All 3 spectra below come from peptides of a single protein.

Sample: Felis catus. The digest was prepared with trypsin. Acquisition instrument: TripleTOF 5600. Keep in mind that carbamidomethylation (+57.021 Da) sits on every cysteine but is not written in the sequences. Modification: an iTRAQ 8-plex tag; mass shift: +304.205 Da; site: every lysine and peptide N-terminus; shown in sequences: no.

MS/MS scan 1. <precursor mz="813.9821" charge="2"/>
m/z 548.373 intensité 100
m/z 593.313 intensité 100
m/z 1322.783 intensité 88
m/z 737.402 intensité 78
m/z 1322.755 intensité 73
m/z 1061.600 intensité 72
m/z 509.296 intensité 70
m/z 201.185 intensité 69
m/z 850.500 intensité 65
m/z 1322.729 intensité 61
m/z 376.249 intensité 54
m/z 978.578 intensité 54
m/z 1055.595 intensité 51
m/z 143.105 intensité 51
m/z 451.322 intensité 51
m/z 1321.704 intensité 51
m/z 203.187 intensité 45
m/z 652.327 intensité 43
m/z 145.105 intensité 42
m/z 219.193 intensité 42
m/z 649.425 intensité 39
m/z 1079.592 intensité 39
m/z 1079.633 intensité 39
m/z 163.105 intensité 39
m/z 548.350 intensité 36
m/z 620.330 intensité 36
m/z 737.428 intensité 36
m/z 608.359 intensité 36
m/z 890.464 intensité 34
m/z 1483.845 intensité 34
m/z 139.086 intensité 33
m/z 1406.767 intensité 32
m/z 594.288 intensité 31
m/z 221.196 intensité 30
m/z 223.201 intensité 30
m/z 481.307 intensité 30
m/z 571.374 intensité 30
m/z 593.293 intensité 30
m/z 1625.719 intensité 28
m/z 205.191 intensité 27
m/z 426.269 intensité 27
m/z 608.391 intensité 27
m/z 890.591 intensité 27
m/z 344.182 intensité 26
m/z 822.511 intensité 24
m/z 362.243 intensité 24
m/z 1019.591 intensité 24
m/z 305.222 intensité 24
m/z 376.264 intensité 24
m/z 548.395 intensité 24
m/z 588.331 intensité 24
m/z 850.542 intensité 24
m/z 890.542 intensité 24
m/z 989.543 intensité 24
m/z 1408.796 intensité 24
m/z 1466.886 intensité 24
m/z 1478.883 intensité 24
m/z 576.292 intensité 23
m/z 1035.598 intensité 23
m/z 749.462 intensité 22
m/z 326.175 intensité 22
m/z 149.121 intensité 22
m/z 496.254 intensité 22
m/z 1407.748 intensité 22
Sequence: GFVEIQTPK
How sure: 0.99
Also possible: none in contention
Assignments: 548.373 = y2+, 737.402 = b4+, 1061.600 = b7-H2O+, 509.296 = b2+, 850.500 = b5+, 451.322 = y1+, 649.425 = y3+, 1079.592 = b7+, 608.359 = b3+, 481.307 = a2+, 1019.591 = y6+, 890.542 = y5+

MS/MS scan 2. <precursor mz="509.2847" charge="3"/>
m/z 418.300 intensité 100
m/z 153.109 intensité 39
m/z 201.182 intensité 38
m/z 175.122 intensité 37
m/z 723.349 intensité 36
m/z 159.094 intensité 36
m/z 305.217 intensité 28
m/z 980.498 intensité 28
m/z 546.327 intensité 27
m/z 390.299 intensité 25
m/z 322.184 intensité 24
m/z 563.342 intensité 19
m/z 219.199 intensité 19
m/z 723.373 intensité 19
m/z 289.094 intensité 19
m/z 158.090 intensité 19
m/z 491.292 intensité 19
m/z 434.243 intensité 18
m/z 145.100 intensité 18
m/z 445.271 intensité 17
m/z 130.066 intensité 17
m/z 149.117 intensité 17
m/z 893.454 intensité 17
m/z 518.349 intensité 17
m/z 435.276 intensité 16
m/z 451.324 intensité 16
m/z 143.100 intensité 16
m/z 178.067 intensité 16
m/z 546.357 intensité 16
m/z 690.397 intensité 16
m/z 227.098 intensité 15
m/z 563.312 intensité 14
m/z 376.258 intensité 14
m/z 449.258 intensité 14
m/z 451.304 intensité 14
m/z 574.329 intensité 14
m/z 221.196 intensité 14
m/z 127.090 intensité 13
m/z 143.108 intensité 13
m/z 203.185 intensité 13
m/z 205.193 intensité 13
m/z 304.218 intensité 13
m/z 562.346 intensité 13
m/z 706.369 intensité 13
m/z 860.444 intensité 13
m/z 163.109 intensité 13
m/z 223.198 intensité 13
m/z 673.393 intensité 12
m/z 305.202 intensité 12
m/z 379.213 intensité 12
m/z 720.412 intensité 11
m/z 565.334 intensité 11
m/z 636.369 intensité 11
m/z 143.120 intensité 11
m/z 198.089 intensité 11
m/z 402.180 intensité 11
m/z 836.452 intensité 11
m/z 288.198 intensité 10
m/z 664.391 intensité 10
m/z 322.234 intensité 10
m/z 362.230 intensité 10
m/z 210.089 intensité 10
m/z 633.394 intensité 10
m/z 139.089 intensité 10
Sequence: LQSGICQLFR
How sure: 0.99
Also possible: none in contention
Assignments: 418.300 = b1+, 175.122 = y1+, 723.349 = y5+, 980.498 = y8+, 390.299 = a1+, 322.184 = y2+, 158.090 = y1-NH3+, 893.454 = y7+, 435.276 = y3+, 546.357 = b2+, 690.397 = b4+, 673.393 = b4-NH3+, 402.180 = int. ICQ, 836.452 = y6+, 633.394 = b3+

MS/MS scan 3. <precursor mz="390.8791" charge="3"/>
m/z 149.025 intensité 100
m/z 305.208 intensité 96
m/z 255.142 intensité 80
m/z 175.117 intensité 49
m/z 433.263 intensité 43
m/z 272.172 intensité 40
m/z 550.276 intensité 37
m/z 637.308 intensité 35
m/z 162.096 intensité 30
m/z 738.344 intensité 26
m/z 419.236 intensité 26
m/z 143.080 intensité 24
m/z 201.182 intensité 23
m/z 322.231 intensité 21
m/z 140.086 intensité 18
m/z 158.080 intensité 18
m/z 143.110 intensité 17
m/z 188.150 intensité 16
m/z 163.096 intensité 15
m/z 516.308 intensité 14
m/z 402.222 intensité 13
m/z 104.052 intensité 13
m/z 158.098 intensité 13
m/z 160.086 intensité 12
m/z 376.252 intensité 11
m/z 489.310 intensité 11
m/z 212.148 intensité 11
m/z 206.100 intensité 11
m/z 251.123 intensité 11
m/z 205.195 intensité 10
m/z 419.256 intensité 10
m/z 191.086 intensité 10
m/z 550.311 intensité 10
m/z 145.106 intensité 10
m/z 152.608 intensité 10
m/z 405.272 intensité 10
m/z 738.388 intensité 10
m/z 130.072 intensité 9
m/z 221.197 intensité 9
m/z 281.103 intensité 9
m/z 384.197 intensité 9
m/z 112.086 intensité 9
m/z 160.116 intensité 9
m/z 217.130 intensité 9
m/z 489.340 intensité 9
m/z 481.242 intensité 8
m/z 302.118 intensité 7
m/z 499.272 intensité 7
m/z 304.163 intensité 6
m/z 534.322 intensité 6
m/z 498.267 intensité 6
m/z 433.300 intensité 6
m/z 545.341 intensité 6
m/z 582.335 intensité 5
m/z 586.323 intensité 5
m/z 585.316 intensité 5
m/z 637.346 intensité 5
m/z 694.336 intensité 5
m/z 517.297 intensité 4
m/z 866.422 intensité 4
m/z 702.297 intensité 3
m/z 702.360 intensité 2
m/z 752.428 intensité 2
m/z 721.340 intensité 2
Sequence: QTSMFPR
How sure: 0.99
Also possible: none in contention
Assignments: 305.208 = intact tag, 255.142 = y2-NH3+, 175.117 = y1+, 433.263 = b1+, 272.172 = y2+, 550.276 = y4+, 637.308 = y5+, 738.344 = y6+, 419.236 = y3+, 516.308 = b2-H2O+, 104.052 = immonium M, 405.272 = a1+, 112.086 = immonium R-NH3, 534.322 = b2+

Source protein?
Aspartate--tRNA ligase, cytoplasmic (DARS1, A0ABI7YHC1).

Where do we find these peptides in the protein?
LQSGICQLFR (198-207), GFVEIQTPK (214-222), QTSMFPR (488-494).

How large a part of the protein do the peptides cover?
Of 501 residues, they cover 26 (5%).